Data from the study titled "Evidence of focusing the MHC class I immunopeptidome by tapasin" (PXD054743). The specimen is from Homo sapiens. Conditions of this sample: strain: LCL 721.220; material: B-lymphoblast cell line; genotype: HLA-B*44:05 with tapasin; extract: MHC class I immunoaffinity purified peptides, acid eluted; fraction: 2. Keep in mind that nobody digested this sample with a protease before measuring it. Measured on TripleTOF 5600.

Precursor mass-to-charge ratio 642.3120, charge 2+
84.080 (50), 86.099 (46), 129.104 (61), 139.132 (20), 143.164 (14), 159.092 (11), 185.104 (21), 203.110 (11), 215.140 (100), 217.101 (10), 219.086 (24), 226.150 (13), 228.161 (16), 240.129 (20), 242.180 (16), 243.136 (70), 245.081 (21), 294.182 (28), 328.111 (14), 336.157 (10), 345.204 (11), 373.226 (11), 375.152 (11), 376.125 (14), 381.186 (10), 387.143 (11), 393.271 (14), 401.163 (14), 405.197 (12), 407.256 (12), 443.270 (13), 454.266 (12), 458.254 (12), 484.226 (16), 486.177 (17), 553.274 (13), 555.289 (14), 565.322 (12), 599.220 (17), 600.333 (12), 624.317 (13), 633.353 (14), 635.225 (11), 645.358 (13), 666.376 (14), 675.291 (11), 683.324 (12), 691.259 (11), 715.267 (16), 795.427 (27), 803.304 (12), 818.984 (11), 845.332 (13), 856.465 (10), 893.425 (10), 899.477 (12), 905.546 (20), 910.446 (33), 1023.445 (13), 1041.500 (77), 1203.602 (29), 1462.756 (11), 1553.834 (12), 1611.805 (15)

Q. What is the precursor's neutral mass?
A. Multiplying (m/z − 1.00728) by 2 gives a neutral mass of 1282.609 Da.

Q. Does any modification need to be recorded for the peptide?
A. No, there is none to report.

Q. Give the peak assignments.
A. Imm-K-NH3 at 84.080, Imm-L/I at 86.099, a2 at 215.140, b2 at 243.136, y2 at 294.182, y6 at 666.376, y7 at 795.427, y8-NH3 at 893.425, y8 at 910.446, y9 at 1041.500

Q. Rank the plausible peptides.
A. LEMDETSALKF [0.99]

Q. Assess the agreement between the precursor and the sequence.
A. Theory gives m/z 642.3130; the error is then -1.6 ppm.